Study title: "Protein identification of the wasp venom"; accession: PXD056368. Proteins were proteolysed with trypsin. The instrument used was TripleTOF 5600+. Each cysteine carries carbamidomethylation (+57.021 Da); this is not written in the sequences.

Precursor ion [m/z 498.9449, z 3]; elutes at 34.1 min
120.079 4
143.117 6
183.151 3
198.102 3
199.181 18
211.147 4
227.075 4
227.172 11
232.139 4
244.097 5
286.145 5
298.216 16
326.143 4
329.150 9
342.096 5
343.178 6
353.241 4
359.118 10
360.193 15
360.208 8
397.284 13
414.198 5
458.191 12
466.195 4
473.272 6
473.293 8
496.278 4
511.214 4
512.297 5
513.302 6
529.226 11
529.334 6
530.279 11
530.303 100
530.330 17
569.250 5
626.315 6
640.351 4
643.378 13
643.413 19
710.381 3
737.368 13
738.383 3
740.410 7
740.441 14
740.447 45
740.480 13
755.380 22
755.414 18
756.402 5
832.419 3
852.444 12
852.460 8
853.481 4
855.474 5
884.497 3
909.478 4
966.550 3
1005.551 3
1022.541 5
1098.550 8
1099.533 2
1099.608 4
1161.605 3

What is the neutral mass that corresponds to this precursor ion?
Subtract 1.00728 from the m/z and multiply the result by 3: 1493.813 Da.

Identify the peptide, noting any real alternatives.
IIAVDQDPLGIQGR
Certainty: 0.99

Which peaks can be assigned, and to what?
199.18 → a2
227.17 → b2
232.14 → y2
298.22 → b3
343.18 → y3-NH3
359.12 → int. DQD
360.19 → y3
397.28 → b4
414.20 → int. AVDQ
530.30 → y5
626.32 → y12-NH3^2+
643.38 → y6
737.37 → b7-H2O
740.44 → y7
755.38 → b7
852.44 → b8
855.47 → y8
1022.54 → b10
1098.55 → y10

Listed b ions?
b2, b3, b4, b7, b8 and b10.

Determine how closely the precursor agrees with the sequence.
Taking 498.9473 as the calculated m/z, the error equals -4.9 ppm.